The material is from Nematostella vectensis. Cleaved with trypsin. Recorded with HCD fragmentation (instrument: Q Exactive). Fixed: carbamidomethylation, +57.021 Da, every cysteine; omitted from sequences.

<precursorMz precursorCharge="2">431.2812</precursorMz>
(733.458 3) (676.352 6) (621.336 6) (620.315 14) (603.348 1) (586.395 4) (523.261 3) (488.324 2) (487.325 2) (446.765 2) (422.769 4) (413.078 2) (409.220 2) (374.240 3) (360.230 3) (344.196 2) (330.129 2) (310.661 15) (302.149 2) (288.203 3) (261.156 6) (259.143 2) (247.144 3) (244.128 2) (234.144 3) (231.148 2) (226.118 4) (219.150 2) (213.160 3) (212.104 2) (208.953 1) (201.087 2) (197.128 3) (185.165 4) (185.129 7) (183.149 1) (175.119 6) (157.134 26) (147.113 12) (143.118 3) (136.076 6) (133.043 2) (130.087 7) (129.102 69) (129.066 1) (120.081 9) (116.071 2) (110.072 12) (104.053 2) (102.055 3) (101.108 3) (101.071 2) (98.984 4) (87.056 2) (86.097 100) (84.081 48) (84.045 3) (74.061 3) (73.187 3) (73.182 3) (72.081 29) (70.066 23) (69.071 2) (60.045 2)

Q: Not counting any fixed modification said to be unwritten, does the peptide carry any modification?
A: No, none to report.

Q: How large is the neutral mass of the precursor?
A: The value is 860.548 Da, the product of (m/z − 1.00728) and 2.

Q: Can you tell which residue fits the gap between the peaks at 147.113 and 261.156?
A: The spacing comes out at 114.043. That corresponds to asparagine (N), residue mass 114.043.

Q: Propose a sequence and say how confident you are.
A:
  KFVLINK: 99%

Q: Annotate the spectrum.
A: {"Imm-V": 72.081, "Imm-K-NH3": 84.081, "Imm-L/I": 86.097, "Imm-N": 87.056, "a1": 101.108, "Imm-F": 120.081, "y1-H2O": 129.102, "y1-NH3": 130.087, "y1": 147.113, "y2-NH3": 244.128, "b2-NH3": 259.143, "y2": 261.156, "internal FVL": 360.230, "y3": 374.240, "prec-NH3++": 422.769, "y4": 487.325, "b4": 488.324, "y5": 586.395, "y6": 733.458}

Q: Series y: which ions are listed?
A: y1, y2, y3, y4, y5 and y6.